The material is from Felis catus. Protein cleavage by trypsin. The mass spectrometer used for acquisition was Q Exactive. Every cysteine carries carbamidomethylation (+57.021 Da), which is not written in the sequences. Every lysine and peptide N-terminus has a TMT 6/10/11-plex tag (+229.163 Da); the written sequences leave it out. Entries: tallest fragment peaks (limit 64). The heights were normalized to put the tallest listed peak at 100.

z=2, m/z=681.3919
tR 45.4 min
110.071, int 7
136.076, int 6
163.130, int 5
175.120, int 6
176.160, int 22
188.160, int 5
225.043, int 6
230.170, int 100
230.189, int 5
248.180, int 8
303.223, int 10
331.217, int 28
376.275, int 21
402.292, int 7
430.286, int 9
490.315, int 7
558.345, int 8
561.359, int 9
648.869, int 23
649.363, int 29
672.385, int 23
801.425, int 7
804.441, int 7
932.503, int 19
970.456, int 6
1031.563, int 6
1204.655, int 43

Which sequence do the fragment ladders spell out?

A precursor at m/z 681.3919 with charge 2+ means a neutral mass of 1360.769 Da.

y ladder, starting at 19.018 for water plus a proton, read from the C-terminus:
y1 376.275: +357.257 = K(+229.16)
y2 490.315: +114.040 = N
y3 561.359: +71.044 = A
y5 804.441: +243.082 = possibly D + Q, or E + N, or G + W (order not shown)
y6 932.503: +128.062 = Q
y7 1031.563: +99.060 = V
From the last y ion to the whole peptide (MH+): 330.21 = T with the terminal +229.16

The b series is read from the N-terminus and starts from a proton (1.007):
b1 331.217: +330.210 = T with the terminal +229.16
b2 430.286: +99.069 = V
b3 558.345: +128.059 = Q
b4 672.385: +114.040 = N
b5 801.425: +129.040 = E
Mass difference, last b ion to MH+ minus H2O: 542.34 = an unassigned stretch

TVQNEANK matches; calculated mass 1360.772 Da.

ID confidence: 99%
Fragment ions:
intact tag: 230.170
a1: 303.223
b1: 331.217
y1: 376.275
a2: 402.292
b2: 430.286
y2: 490.315
b3: 558.345
y3: 561.359
b4: 672.385
b5: 801.425
y5: 804.441
y6: 932.503
y7: 1031.563